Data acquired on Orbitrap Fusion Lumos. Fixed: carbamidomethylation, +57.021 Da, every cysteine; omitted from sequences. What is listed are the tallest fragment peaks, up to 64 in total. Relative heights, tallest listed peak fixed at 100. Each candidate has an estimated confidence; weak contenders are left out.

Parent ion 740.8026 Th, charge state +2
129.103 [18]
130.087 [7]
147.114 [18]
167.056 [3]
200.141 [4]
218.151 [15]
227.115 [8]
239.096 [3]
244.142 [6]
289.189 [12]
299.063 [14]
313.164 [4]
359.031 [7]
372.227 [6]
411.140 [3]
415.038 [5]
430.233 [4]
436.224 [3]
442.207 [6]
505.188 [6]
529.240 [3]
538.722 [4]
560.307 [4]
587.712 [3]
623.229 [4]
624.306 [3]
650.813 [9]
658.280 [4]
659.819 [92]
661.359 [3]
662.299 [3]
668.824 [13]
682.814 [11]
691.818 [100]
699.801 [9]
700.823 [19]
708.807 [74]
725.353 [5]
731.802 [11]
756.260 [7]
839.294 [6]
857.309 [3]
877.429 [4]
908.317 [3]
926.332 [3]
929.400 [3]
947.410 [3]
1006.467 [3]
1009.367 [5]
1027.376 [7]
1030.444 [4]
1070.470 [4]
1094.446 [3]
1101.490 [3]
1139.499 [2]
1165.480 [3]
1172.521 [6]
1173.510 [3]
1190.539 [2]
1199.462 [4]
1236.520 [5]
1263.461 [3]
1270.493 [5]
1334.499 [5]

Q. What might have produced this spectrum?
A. SRS(+79.97)ESETSTM(+15.99)AAK
Estimated probability: 0.98

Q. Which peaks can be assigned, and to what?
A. 147.114 y1 | 218.151 y2 | 289.189 y3 | 436.224 y4 | 624.306 y6 | 725.353 y7 | 1070.470 y10 | 244.142 b2 | 411.140 b3 | 756.260 b6 | 857.309 b7 | 1263.461 b11 | 1334.499 b12 | 129.103 y1-H2O | 130.087 y1-NH3 | 200.141 y2-H2O | 372.227 y4-CH4SO | 560.307 y6-CH4SO | 661.359 y7-CH4SO | 877.429 y9-CH4SO | 1006.467 y10-CH4SO | 1139.499 y11-H3PO4 | 227.115 b2-NH3 | 313.164 b3-H3PO4 | 442.207 b4-H3PO4 | 529.240 b5-H3PO4 | 658.280 b6-H3PO4 | 839.294 b7-H2O | 926.332 b8-H2O | 947.410 b9-H3PO4 | 1027.376 b9-H2O | 1094.446 b10-H3PO4 | 587.712 b10-H2O^2 | 1165.480 b11-H3PO4 | 1199.462 b11-CH4SO | 623.229 b11-H2O^2 | 1236.520 b12-H3PO4 | 1270.493 b12-CH4SO | 691.818 precursor-H3PO4^2 | 708.807 precursor-CH4SO^2 | 731.802 precursor-H2O^2